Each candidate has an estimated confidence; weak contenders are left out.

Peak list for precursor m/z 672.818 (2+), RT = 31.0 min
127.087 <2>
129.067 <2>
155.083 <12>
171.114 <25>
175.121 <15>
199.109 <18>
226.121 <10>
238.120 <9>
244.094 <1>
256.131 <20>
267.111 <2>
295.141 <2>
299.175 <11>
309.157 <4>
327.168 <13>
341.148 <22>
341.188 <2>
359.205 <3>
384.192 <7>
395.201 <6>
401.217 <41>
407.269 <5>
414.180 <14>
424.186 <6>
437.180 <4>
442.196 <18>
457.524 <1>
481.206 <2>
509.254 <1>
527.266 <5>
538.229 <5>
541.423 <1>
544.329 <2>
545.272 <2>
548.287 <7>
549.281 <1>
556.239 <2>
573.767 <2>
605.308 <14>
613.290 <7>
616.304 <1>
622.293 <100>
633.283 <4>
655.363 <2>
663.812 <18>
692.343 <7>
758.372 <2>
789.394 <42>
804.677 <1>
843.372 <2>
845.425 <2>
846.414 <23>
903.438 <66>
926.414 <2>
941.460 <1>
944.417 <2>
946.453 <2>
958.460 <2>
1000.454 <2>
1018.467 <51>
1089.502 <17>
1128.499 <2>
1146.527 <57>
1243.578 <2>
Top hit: TPGADGGPSGFPER
Confidence: 0.99
Mods: none
Theoretical neutral mass: 1343.6106 Da
Bond coverage: 12 of 13
Precursor neutral mass: 1343.621 Da
Order not shown by the fragments: P12-E13
Peak annotations: [(175.121, "y1"), (401.217, "y3"), (548.287, "y4"), (605.308, "y5"), (692.343, "y6"), (789.394, "y7"), (395.201, "y7 2+"), (846.414, "y8"), (903.438, "y9"), (1018.467, "y10"), (1089.502, "y11"), (1146.527, "y12"), (573.767, "y12 2+"), (1243.578, "y13"), (622.293, "y13 2+"), (199.109, "b2"), (256.131, "b3"), (327.168, "b4"), (442.196, "b5"), (556.239, "b7"), (944.417, "b11"), (384.192, "y3-NH3"), (1000.454, "y10-H2O"), (613.290, "y13-H2O 2+"), (238.120, "b3-H2O"), (309.157, "b4-H2O"), (424.186, "b5-H2O"), (481.206, "b6-H2O"), (538.229, "b7-H2O"), (926.414, "b11-H2O"), (171.114, "a2"), (299.175, "a4"), (663.812, "precursor-H2O 2+"), (127.087, "internal PG-CO"), (129.067, "internal GA"), (155.083, "internal PG"), (226.121, "internal PGA"), (244.094, "internal GAD"), (341.148, "internal PGAD")]

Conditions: The sample comes from Homo sapiens. Fragmentation used: HCD.